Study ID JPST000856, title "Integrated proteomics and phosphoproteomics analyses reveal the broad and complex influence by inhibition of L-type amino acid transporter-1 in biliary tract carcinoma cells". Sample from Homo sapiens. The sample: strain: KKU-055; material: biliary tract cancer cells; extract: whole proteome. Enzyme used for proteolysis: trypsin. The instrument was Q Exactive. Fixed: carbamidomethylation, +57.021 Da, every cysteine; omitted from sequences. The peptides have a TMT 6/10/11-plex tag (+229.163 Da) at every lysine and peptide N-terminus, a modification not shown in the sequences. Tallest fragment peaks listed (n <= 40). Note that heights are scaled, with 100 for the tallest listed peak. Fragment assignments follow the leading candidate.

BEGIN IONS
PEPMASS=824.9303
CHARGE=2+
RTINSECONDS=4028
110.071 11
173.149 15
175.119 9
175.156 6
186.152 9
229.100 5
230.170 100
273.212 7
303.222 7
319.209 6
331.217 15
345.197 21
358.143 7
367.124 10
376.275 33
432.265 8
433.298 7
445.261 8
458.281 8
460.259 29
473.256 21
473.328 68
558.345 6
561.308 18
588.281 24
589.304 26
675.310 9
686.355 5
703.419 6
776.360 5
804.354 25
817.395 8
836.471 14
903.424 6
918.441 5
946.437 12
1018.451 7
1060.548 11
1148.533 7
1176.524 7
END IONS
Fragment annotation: y1 (376.28), y2 (473.33), y4 (703.42), y7 (1060.55), b1 (331.22), b2 (460.26), b3 (589.30), b4 (686.36), b5 (817.40), b6 (946.44), b8 (1176.52), a1 (303.22), a2 (432.27), a3 (561.31), a6 (918.44), a8 (1148.53), internal-PM (229.10), internal-EPM (358.14), intact tag (230.17)
Best hit: TEEPMETEPK - very strong, 99%
Mods: only the fixed ones | Molecular formula: C65[13C]8H119N13[15N]2O25S | Precursor mass error: +1.8 ppm | Share of listed intensity explained: 62% | Cleavages seen: 8 of 9 | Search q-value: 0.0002 | Source protein: Chromodomain-helicase-DNA-binding protein 4 (CHD4, Q14839) | Observed mass: 1647.846 Da | Order not shown by the fragments: T7-E8